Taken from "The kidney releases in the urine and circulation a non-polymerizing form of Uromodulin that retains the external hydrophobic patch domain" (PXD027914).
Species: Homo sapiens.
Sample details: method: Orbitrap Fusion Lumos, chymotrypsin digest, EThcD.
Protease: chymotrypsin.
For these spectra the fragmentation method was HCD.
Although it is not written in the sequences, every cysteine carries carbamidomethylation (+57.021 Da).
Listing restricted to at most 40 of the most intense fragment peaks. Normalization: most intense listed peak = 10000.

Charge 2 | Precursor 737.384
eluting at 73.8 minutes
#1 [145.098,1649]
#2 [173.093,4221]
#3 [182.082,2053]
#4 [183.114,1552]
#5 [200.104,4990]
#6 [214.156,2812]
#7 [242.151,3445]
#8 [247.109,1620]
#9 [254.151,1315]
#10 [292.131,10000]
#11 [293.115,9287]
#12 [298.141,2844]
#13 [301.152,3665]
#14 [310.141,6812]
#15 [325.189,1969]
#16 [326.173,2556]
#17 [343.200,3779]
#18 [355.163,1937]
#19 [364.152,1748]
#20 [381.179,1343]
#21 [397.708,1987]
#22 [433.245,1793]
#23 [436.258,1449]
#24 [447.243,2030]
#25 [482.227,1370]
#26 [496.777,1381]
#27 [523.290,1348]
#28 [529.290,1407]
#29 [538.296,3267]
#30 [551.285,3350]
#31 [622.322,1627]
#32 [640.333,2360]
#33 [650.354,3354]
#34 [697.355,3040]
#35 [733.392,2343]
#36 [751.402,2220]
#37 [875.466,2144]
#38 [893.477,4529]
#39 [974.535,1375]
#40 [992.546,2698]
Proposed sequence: QITPAEGPVVTAQY
Probability: 0.99
Modifications: none | Elemental formula: C66H104N16O22 | Calculated mass: 1472.7511 Da | Intensity explained: 78% | Backbone bonds with an ion: 9 of 13 | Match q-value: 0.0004 | Precursor neutral mass: 1472.753 Da
Ions assigned: 182.082 = y1; 310.141 = y2; 381.179 = y3; 482.227 = y4; 242.151 = b2; 343.200 = b3; 640.333 = b6; 697.355 = b7; 893.477 = b9; 992.546 = b10; 292.131 = y2-H2O; 293.115 = y2-NH3; 364.152 = y3-NH3; 325.189 = b3-H2O; 326.173 = b3-NH3; 622.322 = b6-H2O; 875.466 = b9-H2O; 974.535 = b10-H2O; 214.156 = a2; 145.098 = TA-CO internal; 173.093 = TA internal; 200.104 = AQ internal; 254.151 = GPV internal; 298.141 = PAE internal; 301.152 = TAQ internal; 355.163 = PAEG internal; 551.285 = PAEGPV internal